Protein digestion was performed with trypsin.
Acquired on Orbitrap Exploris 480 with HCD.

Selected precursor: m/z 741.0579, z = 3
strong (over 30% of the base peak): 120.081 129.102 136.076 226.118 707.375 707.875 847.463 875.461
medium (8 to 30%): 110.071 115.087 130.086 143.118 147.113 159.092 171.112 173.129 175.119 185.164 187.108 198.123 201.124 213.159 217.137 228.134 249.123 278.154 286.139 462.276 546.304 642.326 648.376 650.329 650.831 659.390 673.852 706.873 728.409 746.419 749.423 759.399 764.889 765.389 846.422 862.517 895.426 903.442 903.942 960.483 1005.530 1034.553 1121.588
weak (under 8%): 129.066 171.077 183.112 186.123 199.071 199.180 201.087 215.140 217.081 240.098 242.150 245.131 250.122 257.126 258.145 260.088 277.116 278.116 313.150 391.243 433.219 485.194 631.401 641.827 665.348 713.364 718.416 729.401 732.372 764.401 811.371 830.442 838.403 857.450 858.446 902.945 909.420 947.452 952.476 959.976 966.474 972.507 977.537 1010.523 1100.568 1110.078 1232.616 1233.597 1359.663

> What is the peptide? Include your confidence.
RFELLSEPQSGDLTSVALMK, very strong, 99%

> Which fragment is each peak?
120.081 -> immonium F; 129.102 -> y1-H2O; 130.086 -> y1-NH3; 147.113 -> y1; 258.145 -> int SVA; 260.088 -> int SGD; 278.154 -> y2; 286.139 -> int GDL; 313.150 -> int PQS; 391.243 -> y3; 433.219 -> b3; 462.276 -> y4; 546.304 -> b4; 648.376 -> y6; 659.390 -> b5; 665.348 -> y13-NH3^2; 673.852 -> y13^2; 728.409 -> b6-H2O; 729.401 -> b6-NH3; 746.419 -> b6; 749.423 -> y7; 847.463 -> a7; 857.450 -> b7-H2O; 858.446 -> b7-NH3; 862.517 -> y8; 875.461 -> b7; 972.507 -> b8; 977.537 -> y9; 1034.553 -> y10; 1100.568 -> b9; 1121.588 -> y11; 1232.616 -> y12-NH3; 1359.663 -> b12